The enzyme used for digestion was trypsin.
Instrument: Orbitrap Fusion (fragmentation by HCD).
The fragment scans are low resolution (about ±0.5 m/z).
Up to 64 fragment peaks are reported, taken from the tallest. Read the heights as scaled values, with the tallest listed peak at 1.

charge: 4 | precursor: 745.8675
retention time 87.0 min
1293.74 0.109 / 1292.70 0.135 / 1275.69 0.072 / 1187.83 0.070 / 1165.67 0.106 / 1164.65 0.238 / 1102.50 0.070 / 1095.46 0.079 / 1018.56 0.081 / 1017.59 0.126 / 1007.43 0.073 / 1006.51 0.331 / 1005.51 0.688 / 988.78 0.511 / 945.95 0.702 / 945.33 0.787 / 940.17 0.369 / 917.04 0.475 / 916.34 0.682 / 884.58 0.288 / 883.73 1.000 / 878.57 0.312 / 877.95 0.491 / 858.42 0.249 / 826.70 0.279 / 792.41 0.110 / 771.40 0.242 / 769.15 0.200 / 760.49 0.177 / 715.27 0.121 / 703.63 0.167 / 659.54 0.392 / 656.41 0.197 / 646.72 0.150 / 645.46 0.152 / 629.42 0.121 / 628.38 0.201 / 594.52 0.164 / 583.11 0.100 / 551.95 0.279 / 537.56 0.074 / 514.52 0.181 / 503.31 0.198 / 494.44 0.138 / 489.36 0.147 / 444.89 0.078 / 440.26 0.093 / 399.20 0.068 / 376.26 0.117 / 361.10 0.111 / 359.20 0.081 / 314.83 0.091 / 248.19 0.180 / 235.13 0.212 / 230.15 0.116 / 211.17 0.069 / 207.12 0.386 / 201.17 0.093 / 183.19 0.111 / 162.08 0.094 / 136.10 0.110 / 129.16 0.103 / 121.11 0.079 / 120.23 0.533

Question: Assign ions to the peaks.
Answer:
120.23 → F immonium
129.16 → y1-H2O
207.12 → a2
230.15 → y2-H2O
235.13 → b2
248.19 → y2
359.20 → y3-NH3
376.26 → y3
444.89 → y8++
489.36 → y4
503.31 → b8++
551.95 → b9++
583.11 → y10++
628.38 → y6-NH3
645.46 → y6
659.54 → y17+++
703.63 → y12++
760.49 → y7
769.15 → y13++
826.70 → y14++
877.95 → y22+++
883.73 → y15++
916.34 → y23+++
940.17 → y16++
945.33 → y24+++
945.95 → b24+++
988.78 → y17++
1005.51 → b8
1006.51 → b8 iso1
1017.59 → y9
1018.56 → y9 iso1
1102.50 → b9
1164.65 → y10
1165.67 → y10 iso1
1187.83 → y20++
1275.69 → y11-NH3
1292.70 → y11
1293.74 → y11 iso1

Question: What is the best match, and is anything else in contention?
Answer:
  FSDTRPWDPLNDMIQFEKDGVIQTK (0.99)

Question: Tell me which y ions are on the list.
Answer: y2, y3, y4, y6, y7, y8, y9, y10, y11, y12, y13, y14, y15, y16, y17, y20, y22, y23 and y24.

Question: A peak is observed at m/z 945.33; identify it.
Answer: m/z 945.33 is y24+++: the last 24 residues (SDTRPWDPLNDMIQFEKDGVIQTK), charge 3+.

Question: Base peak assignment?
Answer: m/z 883.73 is labelled y15++, which refers to the last 15 residues (NDMIQFEKDGVIQTK), charge 2+.

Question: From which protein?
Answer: Oxysterol-binding protein-related protein 8 (Osbpl8, B9EJ86), residues 745 to 769.